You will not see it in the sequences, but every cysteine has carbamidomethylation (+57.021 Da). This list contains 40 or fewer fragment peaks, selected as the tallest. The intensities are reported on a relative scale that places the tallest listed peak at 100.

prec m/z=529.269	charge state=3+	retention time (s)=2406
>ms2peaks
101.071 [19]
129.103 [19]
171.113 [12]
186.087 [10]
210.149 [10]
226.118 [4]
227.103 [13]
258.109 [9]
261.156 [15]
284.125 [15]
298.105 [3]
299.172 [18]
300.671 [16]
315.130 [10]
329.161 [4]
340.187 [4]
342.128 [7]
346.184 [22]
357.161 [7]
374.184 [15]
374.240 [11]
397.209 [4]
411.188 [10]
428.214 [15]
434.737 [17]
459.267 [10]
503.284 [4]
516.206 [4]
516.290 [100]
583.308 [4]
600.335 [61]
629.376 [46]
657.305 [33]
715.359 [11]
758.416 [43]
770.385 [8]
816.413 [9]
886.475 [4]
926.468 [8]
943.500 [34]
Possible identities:
  KMNPGELTDPEINK 99%
Mods: none
Backbone bonds with an ion: 8 of 13
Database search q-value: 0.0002
Neutral mass: 1584.785 Da
Fragment annotation: y2 (261.16); y3 (374.24); y4 (503.28); y5 (600.34); y5++ (300.67); y6 (715.36); y7 (816.41); b3 (374.18); b6 (657.31); b6++ (329.16); b7 (770.39); y1-H2O (129.10); y5-NH3 (583.31); b3-NH3 (357.16); int. PGE (284.13); int. PEI (340.19); int. DPE (342.13); int. PGEL (397.21)
Probably co-isolated: LGQEIGLGNR, 2+, precursor 528.79. Ions: b2 (171.11); b3 (299.17); y3 (346.18); b4 (428.21); y4 (459.27); y5 (516.29); y6 (629.38); y7 (758.42); y8 (886.48); y9 (943.50)

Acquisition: Source species: Clostridioides difficile 630. Experimental condition: strain: 630; material: spores; extract: total spore proteins, urea 8 M. Protease: trypsin. Acquisition: HCD on Q Exactive HF.